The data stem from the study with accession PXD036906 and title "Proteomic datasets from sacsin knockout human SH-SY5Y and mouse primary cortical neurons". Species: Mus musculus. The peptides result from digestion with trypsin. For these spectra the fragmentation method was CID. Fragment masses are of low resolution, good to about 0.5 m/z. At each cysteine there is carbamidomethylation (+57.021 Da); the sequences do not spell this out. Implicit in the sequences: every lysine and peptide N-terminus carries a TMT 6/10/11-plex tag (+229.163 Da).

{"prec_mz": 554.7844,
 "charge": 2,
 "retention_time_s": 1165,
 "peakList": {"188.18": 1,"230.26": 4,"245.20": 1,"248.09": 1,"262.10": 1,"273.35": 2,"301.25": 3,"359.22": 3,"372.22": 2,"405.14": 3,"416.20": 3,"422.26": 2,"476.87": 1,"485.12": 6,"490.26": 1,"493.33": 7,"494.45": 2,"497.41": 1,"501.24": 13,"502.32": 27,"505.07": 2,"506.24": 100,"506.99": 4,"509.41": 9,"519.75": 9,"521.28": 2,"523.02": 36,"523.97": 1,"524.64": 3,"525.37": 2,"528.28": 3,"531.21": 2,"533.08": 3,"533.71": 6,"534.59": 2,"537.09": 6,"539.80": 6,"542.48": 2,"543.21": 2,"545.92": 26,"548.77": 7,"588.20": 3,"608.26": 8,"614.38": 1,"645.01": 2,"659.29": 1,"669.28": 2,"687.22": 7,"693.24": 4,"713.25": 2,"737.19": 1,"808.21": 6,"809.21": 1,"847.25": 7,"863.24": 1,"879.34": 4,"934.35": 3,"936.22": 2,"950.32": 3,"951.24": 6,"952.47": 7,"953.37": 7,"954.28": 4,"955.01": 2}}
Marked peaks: 608.26 = y5, 808.21 = y7, 501.24 = b3, 588.20 = b4, 687.22 = b5, 847.25 = b6, 934.35 = b7, 669.28 = b5-H2O, 545.92 = p-H2O++, 809.21 = y7 13C
Best candidate: AAESVCSR
Confidence in the match: firm
Modifications: only the fixed ones
Elemental formula: C41[13C]4H78N13[15N]O16S
Calculated monoisotopic mass: 1107.5545 Da
Error: -0.3 ppm
Explained intensity: 19%
Cleavages seen: 6 of 7
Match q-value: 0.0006
Protein match: V-type proton ATPase 116 kDa subunit a 2 (Atp6v0a2, P15920)
Taxon: Mus musculus
Precursor neutral mass: 1107.554 Da